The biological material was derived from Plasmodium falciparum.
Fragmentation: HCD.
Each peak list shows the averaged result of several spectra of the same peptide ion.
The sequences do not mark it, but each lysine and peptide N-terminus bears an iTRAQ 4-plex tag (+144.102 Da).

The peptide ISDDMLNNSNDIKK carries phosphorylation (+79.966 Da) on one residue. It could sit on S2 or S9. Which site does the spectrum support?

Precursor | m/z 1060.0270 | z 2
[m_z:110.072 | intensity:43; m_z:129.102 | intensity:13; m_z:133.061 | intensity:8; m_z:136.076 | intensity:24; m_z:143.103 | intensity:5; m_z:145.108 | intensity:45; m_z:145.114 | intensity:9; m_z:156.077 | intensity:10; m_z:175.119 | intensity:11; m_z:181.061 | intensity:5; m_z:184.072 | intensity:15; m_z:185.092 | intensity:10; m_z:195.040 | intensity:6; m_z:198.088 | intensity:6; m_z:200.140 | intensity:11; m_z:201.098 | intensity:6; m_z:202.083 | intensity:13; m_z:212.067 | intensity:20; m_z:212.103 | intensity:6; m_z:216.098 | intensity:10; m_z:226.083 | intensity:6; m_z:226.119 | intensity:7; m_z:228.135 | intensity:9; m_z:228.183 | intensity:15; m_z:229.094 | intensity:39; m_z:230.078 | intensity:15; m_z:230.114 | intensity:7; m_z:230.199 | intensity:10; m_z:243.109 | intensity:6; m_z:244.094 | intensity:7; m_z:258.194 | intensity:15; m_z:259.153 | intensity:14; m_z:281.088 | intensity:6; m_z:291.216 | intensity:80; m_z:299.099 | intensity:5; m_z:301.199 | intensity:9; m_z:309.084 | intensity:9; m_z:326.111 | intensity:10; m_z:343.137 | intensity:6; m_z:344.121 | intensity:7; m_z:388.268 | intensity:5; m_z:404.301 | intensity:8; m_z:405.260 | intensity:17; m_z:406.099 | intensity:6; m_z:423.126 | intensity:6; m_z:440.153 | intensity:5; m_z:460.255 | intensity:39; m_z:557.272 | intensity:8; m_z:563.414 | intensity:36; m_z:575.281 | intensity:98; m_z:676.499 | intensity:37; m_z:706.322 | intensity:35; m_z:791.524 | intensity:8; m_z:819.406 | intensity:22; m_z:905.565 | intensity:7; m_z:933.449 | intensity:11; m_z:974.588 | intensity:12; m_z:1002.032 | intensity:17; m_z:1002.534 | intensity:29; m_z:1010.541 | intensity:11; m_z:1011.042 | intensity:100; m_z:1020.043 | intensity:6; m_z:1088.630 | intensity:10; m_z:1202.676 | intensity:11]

The evidence from b3 at 460.255, b4 at 575.281 and b5 at 706.322 fits S9 and not S2. Site: S9. Peptide: ISDDMLNNS[+79.9663]NDIKK.

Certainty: high
Peak identities: y1 (291.216) | y2 (563.414) | y3 (676.499) | y4 (791.524) | y5 (905.565) | b1 (258.194) | b3 (460.255) | b4 (575.281) | b5 (706.322) | b6 (819.406) | b7 (933.449) | y6-98 (974.588) | y7-98 (1088.630) | y8-98 (1202.676) | b4-18 (557.272) | a1 (230.199) | precursor-98^2 (1011.042) | int. LN-28 (200.140) | int. NN-28 (201.098) | int. ND-28 (202.083) | int. LN (228.135) | int. NN (229.094) | int. ND (230.078) | intact tag (145.108)